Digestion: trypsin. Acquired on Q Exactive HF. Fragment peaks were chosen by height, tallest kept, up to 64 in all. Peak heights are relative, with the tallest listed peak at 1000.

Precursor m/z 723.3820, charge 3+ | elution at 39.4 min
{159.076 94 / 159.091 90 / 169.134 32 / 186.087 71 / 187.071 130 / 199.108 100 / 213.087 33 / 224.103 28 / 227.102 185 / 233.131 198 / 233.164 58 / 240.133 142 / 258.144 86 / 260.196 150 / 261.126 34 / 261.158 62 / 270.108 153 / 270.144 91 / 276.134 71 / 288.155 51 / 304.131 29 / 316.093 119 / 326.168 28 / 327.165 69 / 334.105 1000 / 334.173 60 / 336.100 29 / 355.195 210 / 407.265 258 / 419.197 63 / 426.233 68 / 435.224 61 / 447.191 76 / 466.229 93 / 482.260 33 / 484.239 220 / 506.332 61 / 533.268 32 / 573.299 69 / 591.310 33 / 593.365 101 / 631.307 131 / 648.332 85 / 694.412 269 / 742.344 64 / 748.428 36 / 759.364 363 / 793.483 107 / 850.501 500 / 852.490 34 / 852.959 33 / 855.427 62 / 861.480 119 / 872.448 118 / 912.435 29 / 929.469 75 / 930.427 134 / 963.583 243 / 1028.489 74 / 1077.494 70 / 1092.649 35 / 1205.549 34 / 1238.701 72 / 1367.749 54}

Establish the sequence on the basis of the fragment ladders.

The precursor at m/z 723.3820, charge 3+, has a neutral mass of 2167.124 Da.

From the C-terminus, the y series, with water plus one proton (19.018) as its origin:
y2 260.196: +241.178 = a gap, perhaps K + L/I
y3 407.265: +147.069 = F
y4 506.332: +99.067 = V
y5 593.365: +87.033 = S
y6 694.412: +101.047 = T
y7 793.483: +99.071 = V
y8 850.501: +57.018 = G
y9 963.583: +113.082 = L/I
y11 1238.701: +275.118 = a gap, perhaps F + Q, or K + M(+15.99)
y12 1367.749: +129.048 = E
Gap between the last y ion and the whole peptide (MH+): 800.38 = residues left unassigned

Starting from a proton (1.007), the b series reads from the N-terminus:
b(n) 187.071: +186.064 = a gap, perhaps W, or A + D, or E + G
b(n) 334.105: +147.034 = M(+15.99)
b(n) 447.191: +113.086 = L/I
b(n) 930.427: +483.236 = residues left unassigned
b(n) 1077.494: +147.067 = F
b(n) 1205.549: +128.055 = Q

Joining the ladders at b 447.191 and y 1367.749: 354.20 = residues left unassigned

Putting the steps together: (186.064 Da)M[Oxidation]L(354.20 Da)EFQLGVTSVF(241.178 Da). This is not a full sequence. Each L may be isoleucine.

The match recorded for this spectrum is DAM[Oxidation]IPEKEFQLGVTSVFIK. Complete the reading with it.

The gap of 186.064 is DA, calculated 186.064.
The gap of 354.20 is PEK, calculated 354.190.
The gap of 241.178 is IK, calculated 241.179.
Peptide mass: 2167.123 Da (calculated).

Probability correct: 0.99
Explained peaks:
159.076 a2+
187.071 b2+
199.108 int(PE-CO)
227.102 int(PE)
233.131 int(M[Oxidation]I-CO)
233.164 int(FI-CO)
240.133 int(EK-H2O)
258.144 int(EK)
260.196 y2+
261.126 int(M[Oxidation]I)
261.158 int(FI)
270.108 b3-CH4SO+
270.144 int(VTS-H2O)
276.134 int(FQ)
288.155 int(VTS)
316.093 b3-H2O+
334.105 b3+
334.173 int(SVF)
355.195 int(PEK)
407.265 y3+
419.197 a4+
435.224 int(TSVF)
447.191 b4+
484.239 int(PEKE)
506.332 y4+
533.268 int(KEFQ)
593.365 y5+
631.307 int(PEKEF)
694.412 y6+
748.428 y13++
759.364 int(PEKEFQ)
793.483 y7+
850.501 y8+
852.959 y15-NH3++
861.480 y15++
930.427 b8+
963.583 y9+
1077.494 b9+
1205.549 b10+
1238.701 y11+
1367.749 y12+